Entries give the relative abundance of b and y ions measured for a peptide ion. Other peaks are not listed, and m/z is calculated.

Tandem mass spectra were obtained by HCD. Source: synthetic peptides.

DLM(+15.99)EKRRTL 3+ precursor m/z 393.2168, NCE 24
132.102 38 y1
229.118 147 b2
337.227 144 y5^2
401.748 114 y6^2
475.266 1000 y7^2
523.774 259 b8^2
531.808 75 y8^2

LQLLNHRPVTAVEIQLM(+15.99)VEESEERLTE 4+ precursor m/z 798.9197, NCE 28
148.060 159 y1
242.150 185 b2
249.108 153 y2
355.234 48 b3
362.192 20 y3
438.264 22 b7^2
491.284 48 b13^3
518.293 72 y4
528.979 48 b14^3
571.665 76 b15^3
609.360 75 b16^3
622.367 47 b11^2
647.336 149 y5
671.901 179 b12^2
684.303 26 y11^2
736.423 1000 b13^2
776.378 112 y6
792.965 507 b14^2
849.448 30 b22^3
856.994 965 b15^2
863.411 267 y7
875.521 25 b7
913.536 340 b16^2
944.496 65 b24^3
984.510 39 y25^3
987.054 219 b17^2
992.453 266 y8
1010.991 26 y17^2
1036.588 30 b18^2
1121.496 297 y9
1220.564 200 y10
1367.599 51 y11
1471.838 22 b13
1584.922 22 b14

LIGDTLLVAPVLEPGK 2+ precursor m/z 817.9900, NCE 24
147.113 21 y1
204.134 11 y2
227.175 227 b2
284.197 55 b3
301.187 624 y3
399.224 164 b4
430.230 118 y4
500.271 408 b5
543.314 67 y5
613.356 464 b6
642.382 12 y6
704.906 13 y14^2
726.440 252 b7
739.435 611 y7
761.448 13 y15^2
810.472 1000 y8
825.508 241 b8
896.545 165 b9
909.540 933 y9
1022.624 672 y10
1092.666 28 b11
1135.708 210 y11
1205.750 16 b12
1236.756 122 y12
1334.793 84 b13
1351.783 39 y13
1408.805 278 y14

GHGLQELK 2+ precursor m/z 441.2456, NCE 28
147.113 509 y1
195.088 809 b2
252.109 110 b3
260.197 270 y2
311.651 17 b6^2
365.193 69 b4
389.239 33 y3
412.735 225 y7^2
493.252 91 b5
517.298 30 y4
622.294 430 b6
630.382 97 y5
687.404 1000 y6
735.378 178 b7

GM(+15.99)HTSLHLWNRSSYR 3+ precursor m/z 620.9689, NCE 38
175.119 492 y1
338.182 136 y2
484.738 77 y7^2
512.246 105 y4
541.281 245 y8^2
609.810 318 y9^2
666.352 141 y10^2
709.868 837 y11^2
760.392 1000 y12^2
828.921 302 y13^2
968.470 52 y7
1081.554 39 y8

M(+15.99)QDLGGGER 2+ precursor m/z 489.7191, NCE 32
175.119 213 y1
276.101 175 b2
391.128 291 b3
418.204 169 y4
475.226 1000 y5
588.310 472 y6
703.337 702 y7
831.396 183 y8

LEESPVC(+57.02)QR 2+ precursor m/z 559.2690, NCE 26
175.119 31 y1
243.134 770 b2
303.178 55 y2
330.168 230 y5^2
372.177 172 b3
373.684 72 y6^2
438.206 47 y7^2
459.209 118 b4
463.208 144 y3
502.727 30 y8^2
562.277 48 y4
655.330 7 b6
659.329 793 y5
746.361 547 y6
875.404 1000 y7
1004.447 126 y8

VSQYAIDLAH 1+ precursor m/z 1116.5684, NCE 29
156.077 635 y1
187.108 19 b2
227.114 397 y2
315.166 215 b3
340.198 500 y3
455.225 1000 y4
478.230 238 b4
549.267 645 b5
568.309 486 y5
639.346 361 y6
662.351 319 b6
777.378 767 b7
802.409 181 y7
890.462 293 b8
930.468 59 y8
961.499 329 b9
1017.500 61 y9

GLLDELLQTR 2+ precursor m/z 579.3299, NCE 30
171.113 351 b2
284.197 160 b3
404.225 293 y3
517.309 531 y4
630.393 307 y5
759.436 399 y6
874.463 1000 y7
987.547 256 y8

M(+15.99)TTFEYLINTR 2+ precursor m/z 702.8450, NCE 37
175.119 303 y1
249.090 944 b2
276.167 144 y2
350.138 85 b3
390.210 341 y3
503.294 437 y4
616.378 513 y5
779.441 1000 y6
908.484 795 y7
1055.552 851 y8
1156.600 654 y9
1257.647 135 y10

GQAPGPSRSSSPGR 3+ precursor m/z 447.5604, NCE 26
175.119 2 y1
186.087 217 b2
257.124 88 b3
329.193 6 y3
416.225 2 y4
417.215 1 y8^2
465.741 34 y9^2
494.252 85 y10^2
542.778 1000 y11^2
578.297 469 y12^2
590.289 5 y6

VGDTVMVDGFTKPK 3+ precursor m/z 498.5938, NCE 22
147.113 7 y1
157.097 101 b2
237.158 3 y4^2
244.166 35 y2
272.124 44 b3
310.692 5 y5^2
339.203 36 y6^2
372.261 10 y3
373.172 38 b4
396.716 47 y7^2
446.250 43 y8^2
472.240 44 b5
473.308 34 y4
511.771 110 y9^2
561.305 85 y10^2
603.281 67 b6
611.829 98 y11^2
620.377 15 y5
669.342 332 y12^2
677.398 57 y6
697.853 1000 y13^2
702.349 8 b7
792.425 80 y7
817.376 4 b8
874.398 6 b9
891.493 31 y8
1022.534 20 y9
1121.602 3 y10

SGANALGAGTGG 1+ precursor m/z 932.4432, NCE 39
133.061 78 y2
145.061 203 b2
216.098 431 b3
234.108 112 y3
291.130 46 y4
330.141 380 b4
362.167 30 y5
401.178 1000 b5
419.188 43 y6
514.262 108 b6
532.273 27 y7
571.283 40 b7
642.321 12 b8